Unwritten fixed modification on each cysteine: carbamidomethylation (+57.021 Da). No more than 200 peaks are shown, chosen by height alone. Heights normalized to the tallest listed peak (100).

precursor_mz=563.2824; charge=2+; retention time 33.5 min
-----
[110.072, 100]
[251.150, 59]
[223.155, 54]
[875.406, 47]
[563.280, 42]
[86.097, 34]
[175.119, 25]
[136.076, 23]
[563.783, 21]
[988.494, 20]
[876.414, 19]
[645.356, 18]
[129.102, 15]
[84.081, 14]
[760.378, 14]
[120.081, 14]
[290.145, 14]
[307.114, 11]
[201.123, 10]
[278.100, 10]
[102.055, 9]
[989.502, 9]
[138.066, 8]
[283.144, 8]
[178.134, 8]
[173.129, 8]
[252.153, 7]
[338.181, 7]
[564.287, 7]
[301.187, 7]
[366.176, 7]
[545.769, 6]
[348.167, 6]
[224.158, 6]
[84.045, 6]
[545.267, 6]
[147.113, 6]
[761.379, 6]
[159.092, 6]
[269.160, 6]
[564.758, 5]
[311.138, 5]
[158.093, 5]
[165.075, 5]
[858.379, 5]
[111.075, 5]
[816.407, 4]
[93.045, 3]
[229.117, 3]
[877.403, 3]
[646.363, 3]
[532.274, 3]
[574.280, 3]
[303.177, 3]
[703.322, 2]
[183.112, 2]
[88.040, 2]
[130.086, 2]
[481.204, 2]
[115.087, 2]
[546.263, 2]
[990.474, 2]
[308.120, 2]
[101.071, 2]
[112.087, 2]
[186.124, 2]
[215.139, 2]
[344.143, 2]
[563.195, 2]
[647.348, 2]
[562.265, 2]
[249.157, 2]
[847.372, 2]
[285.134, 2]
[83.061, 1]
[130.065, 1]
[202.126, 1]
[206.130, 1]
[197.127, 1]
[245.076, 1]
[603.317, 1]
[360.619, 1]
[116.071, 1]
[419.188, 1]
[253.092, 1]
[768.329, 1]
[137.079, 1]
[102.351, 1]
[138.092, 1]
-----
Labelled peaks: 110.072 -> immonium H; 251.150 -> b2; 223.155 -> a2; 875.406 -> y7; 563.280 -> precursor²⁺; 86.097 -> immonium L/I; 175.119 -> y1; 563.783 -> precursor²⁺ iso1; 988.494 -> y8; 876.414 -> y7 iso1; 645.356 -> y5; 760.378 -> y6; 290.145 -> y2; 201.123 -> int LN(+0.98)-CO; 102.055 -> immonium E; 989.502 -> y8 iso1; 252.153 -> b2 iso1; 338.181 -> a3; 564.287 -> precursor²⁺ iso2; 366.176 -> b3; 348.167 -> b3-H2O; 224.158 -> a2 iso1; 84.045 -> immonium E-H2O; 761.379 -> y6 iso1; 158.093 -> y1-NH3; 858.379 -> y7-NH3; 111.075 -> immonium H iso1; 229.117 -> int LN(+0.98); 646.363 -> y5 iso1; 532.274 -> y4; 88.040 -> immonium D; 481.204 -> b4; 112.087 -> immonium R-NH3; 344.143 -> int LN(+0.98)D; 202.126 -> int LN(+0.98)-CO iso1; 245.076 -> int ED; 419.188 -> y3
Interpretation: HLN(+0.98)DLLEDR - near certain, 99%
Mods: deamidation on N3
Formula: C47H76N14O18
Calculated mass: 1124.5462 Da
Precursor error: +3.6 ppm
Observed mass: 1124.550 Da
Stretches of unproven order: none

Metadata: The sample was prepared from Homo sapiens. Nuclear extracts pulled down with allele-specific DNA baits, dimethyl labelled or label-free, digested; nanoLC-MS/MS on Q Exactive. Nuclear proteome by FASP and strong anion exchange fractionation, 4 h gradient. Conditions of this sample: strain: LoVo. The protein sample was treated with trypsin for digestion. Fragmentation by HCD.